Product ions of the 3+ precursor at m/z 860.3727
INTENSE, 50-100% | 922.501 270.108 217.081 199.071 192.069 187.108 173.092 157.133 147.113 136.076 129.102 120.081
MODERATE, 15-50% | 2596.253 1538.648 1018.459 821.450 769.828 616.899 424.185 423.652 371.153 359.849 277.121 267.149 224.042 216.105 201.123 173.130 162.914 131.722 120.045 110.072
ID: DTATAFFEGTPGYEEQM(+15.99)FGEHAK
Confidence: 0.60
Competing matches: other [0.40]
Ions assigned: 147.113 is y1; 1538.648 is y13; 769.828 is y13(2+); 217.081 is b2; 129.102 is y1-H2O; 201.123 is y2-NH3; 199.071 is b2-H2O; 270.108 is b3-H2O; 371.153 is b4-H2O; 173.092 is int(TA); 424.185 is int(FFE); 110.072 is immonium H; 120.081 is immonium F; 136.076 is immonium Y

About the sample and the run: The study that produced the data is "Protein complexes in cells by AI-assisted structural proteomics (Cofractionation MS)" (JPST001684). This one is from Bacillus subtilis subsp. subtilis str. 168. The sample: strain: 168. Cleavage enzyme: trypsin. MS/MS acquired on Q Exactive.